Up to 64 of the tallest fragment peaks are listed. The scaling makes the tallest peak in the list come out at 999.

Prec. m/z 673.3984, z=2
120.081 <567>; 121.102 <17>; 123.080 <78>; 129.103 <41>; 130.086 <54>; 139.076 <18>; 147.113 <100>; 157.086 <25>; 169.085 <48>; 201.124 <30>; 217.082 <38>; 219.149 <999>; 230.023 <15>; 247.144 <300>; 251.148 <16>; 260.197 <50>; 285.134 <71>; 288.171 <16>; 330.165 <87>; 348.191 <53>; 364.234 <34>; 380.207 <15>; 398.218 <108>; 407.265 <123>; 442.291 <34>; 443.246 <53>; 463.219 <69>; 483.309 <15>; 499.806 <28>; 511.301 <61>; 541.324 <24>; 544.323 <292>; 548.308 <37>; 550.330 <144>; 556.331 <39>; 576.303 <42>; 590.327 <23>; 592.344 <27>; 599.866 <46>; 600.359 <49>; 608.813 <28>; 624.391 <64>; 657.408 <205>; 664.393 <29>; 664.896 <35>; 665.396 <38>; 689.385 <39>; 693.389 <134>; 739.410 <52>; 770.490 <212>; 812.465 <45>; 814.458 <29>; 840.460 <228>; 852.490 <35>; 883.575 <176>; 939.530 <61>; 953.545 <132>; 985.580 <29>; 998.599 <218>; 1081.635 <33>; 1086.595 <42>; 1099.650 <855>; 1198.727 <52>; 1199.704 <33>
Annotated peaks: y1 +K 147.113 | y2 +I 260.197 | y3 +F 407.265 | y4 +H 544.323 | y5 +L 657.408 | y6 +L 770.490 | y7 +L 883.575 | y7^2+ 442.291 | y8 +D 998.599 | y8^2+ 499.806 | y9 +T 1099.650 | y9^2+ 550.330 | y10 +V 1198.727 | y10^2+ 599.866 | b2 +FV 247.144 | b3 +T 348.191 | b4 +D 463.219 | b5 +L 576.303 | b6 +L 689.385 | b8 +LH 939.530 | b9 +F 1086.595 | y1-H2O 129.103 | y1-NH3 130.086 | y9-H2O 1081.635 | y9-H2O^2+ 541.324 | a2 219.149 | a5 548.308 | precursor-H2O^2+ 664.393 | internal VT 201.124 | internal TD 217.082 | internal LH 251.148 | internal HF 285.134 | internal TDL 330.165 | internal LLH 364.234 | internal LHF 398.218 | internal LLHF 511.301 | F immonium 120.081 | precursor-H2O^2+ isotope 664.896 | precursor-H2O^2+ 2nd isotope 665.396
Proposed sequence: FVTDLLLHFIK
How sure: secure, 99%
PTMs: none | Monoisotopic mass: 1344.7806 Da | Precursor mass error: +1.3 ppm | Explained intensity: 81% | Bond coverage: 10 of 10 | Protein match: PH-interacting protein (PHIP, Q8WWQ0) | Protein's organism: Homo sapiens | Precursor neutral mass: 1344.782 Da

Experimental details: The sample originates from Homo sapiens. Sample details: run type: fraction series; strain: HEK293; material: cells; fraction: 15. For digestion, trypsin was used. For these spectra the fragmentation method was HCD.